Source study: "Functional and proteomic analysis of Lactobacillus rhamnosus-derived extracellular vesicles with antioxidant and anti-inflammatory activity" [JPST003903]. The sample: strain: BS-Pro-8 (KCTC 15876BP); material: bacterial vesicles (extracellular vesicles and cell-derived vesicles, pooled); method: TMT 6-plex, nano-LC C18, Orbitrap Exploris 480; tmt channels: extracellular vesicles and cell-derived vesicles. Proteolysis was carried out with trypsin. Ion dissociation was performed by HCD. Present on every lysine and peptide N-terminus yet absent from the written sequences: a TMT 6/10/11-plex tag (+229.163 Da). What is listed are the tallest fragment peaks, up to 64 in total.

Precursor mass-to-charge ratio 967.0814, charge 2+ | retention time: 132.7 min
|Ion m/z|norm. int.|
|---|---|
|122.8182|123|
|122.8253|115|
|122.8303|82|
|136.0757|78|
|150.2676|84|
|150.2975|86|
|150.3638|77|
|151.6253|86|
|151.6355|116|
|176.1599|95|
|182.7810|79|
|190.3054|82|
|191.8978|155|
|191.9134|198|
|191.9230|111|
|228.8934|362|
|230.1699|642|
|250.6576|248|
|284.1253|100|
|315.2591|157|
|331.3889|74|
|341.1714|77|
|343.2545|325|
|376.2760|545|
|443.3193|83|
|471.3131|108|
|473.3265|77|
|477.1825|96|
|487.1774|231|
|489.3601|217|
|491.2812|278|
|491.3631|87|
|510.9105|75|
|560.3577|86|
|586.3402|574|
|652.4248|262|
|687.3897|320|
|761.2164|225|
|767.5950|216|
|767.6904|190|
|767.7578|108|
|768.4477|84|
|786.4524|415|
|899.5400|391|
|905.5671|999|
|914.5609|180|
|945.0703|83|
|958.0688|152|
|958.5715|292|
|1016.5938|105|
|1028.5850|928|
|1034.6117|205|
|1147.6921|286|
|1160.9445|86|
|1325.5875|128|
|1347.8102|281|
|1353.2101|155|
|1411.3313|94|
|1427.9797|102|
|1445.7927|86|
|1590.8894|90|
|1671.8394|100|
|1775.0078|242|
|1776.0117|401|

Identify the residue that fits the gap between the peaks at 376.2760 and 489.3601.
A difference of 113.0841 is observed; it matches leucine or isoleucine (L/I), residue mass 113.0841.

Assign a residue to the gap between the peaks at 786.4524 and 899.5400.
A difference of 113.0876 is observed; it matches leucine or isoleucine (L/I), residue mass 113.0841.

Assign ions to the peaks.
  376.28 y1 +K
  489.36 y2 +L
  652.42 y3 +Y
  905.57 y6 +PGV
  1034.61 y7 +E
  1147.69 y8 +I
  1347.81 y10 +TV
  1590.89 y13 +GAD
  343.25 b1 +I
  471.31 b3 +GA
  586.34 b4 +D
  687.39 b5 +T
  786.45 b6 +V
  899.54 b7 +I
  1028.59 b8 +E
  1016.59 y7-18
  768.45 b6-18
  315.26 a1
  443.32 a3
  958.07 parent-18^2
  284.13 internal EPG
  136.08 Imm-Y
  230.17 whole tag
  958.57 parent-18^2 13C

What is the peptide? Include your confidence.
IGADTVIEPGVYLK
Confidence: 0.99

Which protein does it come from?
Bifunctional protein GlmU (glmU, A0AB74I9C1), residues 269 to 282.

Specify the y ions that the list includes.
y1, y2, y3, y6, y7, y8, y10 and y13.

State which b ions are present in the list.
b1, b3, b4, b5, b6, b7 and b8.